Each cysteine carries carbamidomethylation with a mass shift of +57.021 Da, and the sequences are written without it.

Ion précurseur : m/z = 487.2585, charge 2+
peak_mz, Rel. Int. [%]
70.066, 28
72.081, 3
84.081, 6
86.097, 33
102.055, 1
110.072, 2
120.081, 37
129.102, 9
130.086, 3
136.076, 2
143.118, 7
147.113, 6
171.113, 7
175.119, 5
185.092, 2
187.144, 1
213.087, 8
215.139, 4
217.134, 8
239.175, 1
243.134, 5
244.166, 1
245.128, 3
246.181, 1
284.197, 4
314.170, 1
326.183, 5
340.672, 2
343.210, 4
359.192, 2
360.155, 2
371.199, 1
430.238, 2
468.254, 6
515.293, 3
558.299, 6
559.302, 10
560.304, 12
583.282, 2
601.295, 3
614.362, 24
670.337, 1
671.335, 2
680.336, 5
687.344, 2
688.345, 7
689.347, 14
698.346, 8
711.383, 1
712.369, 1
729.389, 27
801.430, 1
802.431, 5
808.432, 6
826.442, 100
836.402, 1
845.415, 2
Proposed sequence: FPDVRPDK 0.99
Modified residues: none | Precursor mass error: -0.4 ppm | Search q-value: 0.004 | Source protein: EfeO-type cupredoxin-like domain-containing protein (NCAV_0306, A0A2K5APE4) | Measured neutral mass: 972.502 Da
Peak assignments: 70.066 -> imm. P, 72.081 -> imm. V, 84.081 -> imm. K-17, 120.081 -> imm. F, 129.102 -> y1-18, 130.086 -> y1-17, 147.113 -> y1, 185.092 -> internal PD-28, 213.087 -> internal PD, 217.134 -> a2, 245.128 -> b2, 359.192 -> y3, 360.155 -> b3, 468.254 -> internal PDVR, 515.293 -> y4, 614.362 -> y5, 680.336 -> internal PDVRPD, 711.383 -> y6-18, 729.389 -> y6, 808.432 -> y7-18, 826.442 -> y7

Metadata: The analysed material came from Candidatus Nitrosocaldus cavascurensis. Sample conditions: material: cell membrane fraction; medium: freshwater medium with 1 mM ammonium chloride and 1 mM pyruvate; setting: bioreactor batch culture at 68 °C, pH 7.0; extract: n-dodecyl-beta-D-maltoside solubilized membrane proteins, blue-native PAGE gel bands. Proteins were cut into peptides with trypsin. The data come from Q Exactive HF. Fragment peaks have been charge-reduced to 1+ wherever their charge could be determined.